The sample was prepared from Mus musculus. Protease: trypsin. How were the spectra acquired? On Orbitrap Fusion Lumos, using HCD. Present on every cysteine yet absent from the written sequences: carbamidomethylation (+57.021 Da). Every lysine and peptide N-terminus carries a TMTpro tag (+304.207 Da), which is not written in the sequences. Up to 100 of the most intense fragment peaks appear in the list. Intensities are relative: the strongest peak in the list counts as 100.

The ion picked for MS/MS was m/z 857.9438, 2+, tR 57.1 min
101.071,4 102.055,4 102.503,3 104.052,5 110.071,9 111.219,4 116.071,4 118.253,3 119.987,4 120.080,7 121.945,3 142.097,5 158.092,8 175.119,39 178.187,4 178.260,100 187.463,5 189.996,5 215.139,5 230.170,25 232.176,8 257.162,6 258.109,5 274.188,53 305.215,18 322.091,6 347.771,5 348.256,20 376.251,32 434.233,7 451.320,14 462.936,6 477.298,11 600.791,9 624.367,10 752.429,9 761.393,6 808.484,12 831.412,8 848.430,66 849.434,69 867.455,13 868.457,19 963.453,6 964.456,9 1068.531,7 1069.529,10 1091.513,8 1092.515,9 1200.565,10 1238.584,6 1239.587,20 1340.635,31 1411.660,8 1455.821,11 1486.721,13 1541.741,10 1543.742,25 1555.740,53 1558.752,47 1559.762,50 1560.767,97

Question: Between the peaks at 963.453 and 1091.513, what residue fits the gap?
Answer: Observed 128.060, residue mass 128.059, matched to glutamine (Q).

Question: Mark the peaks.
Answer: 175.119 -> y1; 274.188 -> y2; 761.393 -> y6; 848.430 -> y7; 963.453 -> y8; 1091.513 -> y9; 1238.584 -> y10; 376.251 -> b1; 477.298 -> b2; 624.367 -> b3; 752.429 -> b4; 867.455 -> b5; 1068.531 -> b7; 158.092 -> y1-NH3; 257.162 -> y2-NH3; 831.412 -> y7-NH3; 348.256 -> a1; 849.434 -> parent-NH3(2+); 101.071 -> imm Q; 102.055 -> imm E; 104.052 -> imm M; 120.080 -> imm F; 305.215 -> intact tag; 1092.515 -> y9 13C

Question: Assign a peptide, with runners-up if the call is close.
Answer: ATFQDSNMLEVR (99%)

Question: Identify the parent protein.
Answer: Dihydroorotate dehydrogenase (quinone), mitochondrial (Dhodh, O35435), residues 70 to 81.